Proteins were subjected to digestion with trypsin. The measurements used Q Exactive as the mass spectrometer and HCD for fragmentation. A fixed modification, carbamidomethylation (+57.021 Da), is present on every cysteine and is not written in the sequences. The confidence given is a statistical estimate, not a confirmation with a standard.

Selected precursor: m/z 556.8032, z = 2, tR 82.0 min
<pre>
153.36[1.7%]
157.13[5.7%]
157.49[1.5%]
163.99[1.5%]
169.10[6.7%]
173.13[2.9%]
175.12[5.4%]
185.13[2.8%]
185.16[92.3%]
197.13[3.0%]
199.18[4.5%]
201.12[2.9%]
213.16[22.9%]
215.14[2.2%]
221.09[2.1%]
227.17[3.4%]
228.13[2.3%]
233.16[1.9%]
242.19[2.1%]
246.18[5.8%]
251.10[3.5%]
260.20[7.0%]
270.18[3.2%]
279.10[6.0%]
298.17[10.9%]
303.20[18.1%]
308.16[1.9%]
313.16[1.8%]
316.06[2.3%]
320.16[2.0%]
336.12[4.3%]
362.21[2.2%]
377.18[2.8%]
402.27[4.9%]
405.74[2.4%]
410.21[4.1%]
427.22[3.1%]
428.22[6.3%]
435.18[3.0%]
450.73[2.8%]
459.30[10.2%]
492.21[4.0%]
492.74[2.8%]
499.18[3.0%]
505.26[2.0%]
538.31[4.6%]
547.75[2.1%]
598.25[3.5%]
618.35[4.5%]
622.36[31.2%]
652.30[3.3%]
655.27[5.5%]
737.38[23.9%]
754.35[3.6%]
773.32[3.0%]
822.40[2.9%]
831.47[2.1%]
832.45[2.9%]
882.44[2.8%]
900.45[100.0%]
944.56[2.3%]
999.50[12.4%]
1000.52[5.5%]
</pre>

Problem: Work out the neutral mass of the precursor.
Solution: 1111.592 Da; that is (m/z − 1.00728) times 2.

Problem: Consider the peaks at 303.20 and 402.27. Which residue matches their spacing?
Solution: The gap equals 99.07 and corresponds to valine (V), which has a residue mass of 99.07.

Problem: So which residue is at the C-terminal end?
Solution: Lysine, i.e. K.

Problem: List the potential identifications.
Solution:
  LVYDYGVGVK (confidence 0.99)

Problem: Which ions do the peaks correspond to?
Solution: a2 at 185.16; b2 at 213.16; int. YG at 221.09; y2 at 246.18; int. YD-CO at 251.10; int. YD at 279.10; y3 at 303.20; int. YGV at 320.16; int. DYG at 336.12; int. YGVG at 377.18; y4 at 402.27; int. DYGV at 435.18; y8++ at 450.73; y5 at 459.30; int. YDYG at 499.18; y6 at 622.36; y7 at 737.38; y8-H2O at 882.44; y8 at 900.45; y9 at 999.50

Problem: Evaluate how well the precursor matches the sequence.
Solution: Expected m/z 556.8030; deviation +0.4 ppm.

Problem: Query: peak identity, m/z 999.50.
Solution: The m/z 999.50 peak is y9, meaning the last 9 residues (VYDYGVGVK), charge 1+.